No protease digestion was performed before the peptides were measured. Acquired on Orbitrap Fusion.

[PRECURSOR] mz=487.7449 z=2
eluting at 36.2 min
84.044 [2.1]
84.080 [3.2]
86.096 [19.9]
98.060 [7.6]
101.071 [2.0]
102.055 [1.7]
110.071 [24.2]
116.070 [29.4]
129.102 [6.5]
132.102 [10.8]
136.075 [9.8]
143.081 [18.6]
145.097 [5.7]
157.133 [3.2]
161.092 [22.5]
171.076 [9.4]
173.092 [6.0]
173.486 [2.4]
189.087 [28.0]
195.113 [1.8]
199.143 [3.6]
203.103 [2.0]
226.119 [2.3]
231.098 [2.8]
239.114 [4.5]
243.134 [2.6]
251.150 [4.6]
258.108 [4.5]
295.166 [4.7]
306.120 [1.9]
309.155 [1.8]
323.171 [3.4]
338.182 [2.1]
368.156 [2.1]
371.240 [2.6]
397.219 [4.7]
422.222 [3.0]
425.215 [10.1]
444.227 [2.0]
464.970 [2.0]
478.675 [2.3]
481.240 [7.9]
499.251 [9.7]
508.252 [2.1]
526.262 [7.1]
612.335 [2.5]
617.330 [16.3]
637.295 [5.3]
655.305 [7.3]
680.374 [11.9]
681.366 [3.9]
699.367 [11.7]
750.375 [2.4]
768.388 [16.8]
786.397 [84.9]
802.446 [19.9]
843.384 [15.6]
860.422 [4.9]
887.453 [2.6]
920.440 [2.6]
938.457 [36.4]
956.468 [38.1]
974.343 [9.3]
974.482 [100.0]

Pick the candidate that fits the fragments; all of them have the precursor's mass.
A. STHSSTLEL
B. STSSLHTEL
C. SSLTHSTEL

Option B. Count the b and y ions that match: 6 for A, 9 for B and 5 for C.

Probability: 99%
Fragment matches: 84.044 -> immonium E-18, 86.096 -> immonium L/I, 102.055 -> immonium E, 110.071 -> immonium H, 132.102 -> y1, 161.092 -> a2, 171.076 -> b2-18, 189.087 -> b2, 243.134 -> y2-18, 258.108 -> b3-18, 338.182 -> internal-SLH, 368.156 -> internal-HTE, 425.215 -> internal-SSLH, 444.227 -> y8^2+, 481.240 -> y4-18, 499.251 -> y4, 612.335 -> y5, 699.367 -> y6, 768.388 -> y7-18, 786.397 -> y7, 843.384 -> b8, 887.453 -> y8, 974.482 -> p